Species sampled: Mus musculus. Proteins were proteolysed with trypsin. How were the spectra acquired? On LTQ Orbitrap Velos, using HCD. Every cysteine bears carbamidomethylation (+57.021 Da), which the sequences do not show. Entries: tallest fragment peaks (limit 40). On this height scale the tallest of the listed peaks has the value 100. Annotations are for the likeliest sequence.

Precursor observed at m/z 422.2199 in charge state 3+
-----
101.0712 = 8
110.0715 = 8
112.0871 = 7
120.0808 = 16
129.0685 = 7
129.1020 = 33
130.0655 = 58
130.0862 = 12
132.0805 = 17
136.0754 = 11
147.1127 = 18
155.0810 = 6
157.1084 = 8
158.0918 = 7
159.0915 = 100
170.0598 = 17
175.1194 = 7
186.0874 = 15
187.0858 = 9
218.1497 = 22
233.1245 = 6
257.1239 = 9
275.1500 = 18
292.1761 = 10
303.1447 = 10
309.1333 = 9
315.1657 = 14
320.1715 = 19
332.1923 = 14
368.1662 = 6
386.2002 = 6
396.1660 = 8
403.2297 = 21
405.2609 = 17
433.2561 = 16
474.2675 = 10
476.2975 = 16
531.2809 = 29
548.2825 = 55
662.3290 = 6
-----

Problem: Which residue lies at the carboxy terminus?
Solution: Lysine, symbol K.

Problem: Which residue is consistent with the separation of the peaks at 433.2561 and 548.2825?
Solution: The observed gap, 115.0264, agrees with the residue mass of aspartate (D), 115.0269.

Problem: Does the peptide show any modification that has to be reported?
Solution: None.

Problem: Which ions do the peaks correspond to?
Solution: 147.11 (y1) | 218.15 (y2) | 332.19 (y3) | 403.23 (y4) | 474.27 (y5) | 320.17 (b2) | 433.26 (b3) | 548.28 (b4) | 129.10 (y1-H2O) | 130.09 (y1-NH3) | 315.17 (y3-NH3) | 386.20 (y4-NH3) | 303.14 (b2-NH3) | 292.18 (a2) | 405.26 (a3) | 158.09 (internal-AN-CO) | 186.09 (internal-AN) | 257.12 (internal-AAN) | 112.09 (immonium R-NH3) | 136.08 (immonium Y) | 159.09 (immonium W)

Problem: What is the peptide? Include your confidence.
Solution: RYLDWGAANAK 0.99

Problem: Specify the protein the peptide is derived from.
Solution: Gamma-crystallin B (Crygb, P04344), residues 154 to 164.

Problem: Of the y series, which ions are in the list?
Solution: y1, y2, y3, y4 and y5.

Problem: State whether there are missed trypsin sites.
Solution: Number missed: 1, directly after R1.

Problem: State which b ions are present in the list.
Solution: b2, b3 and b4.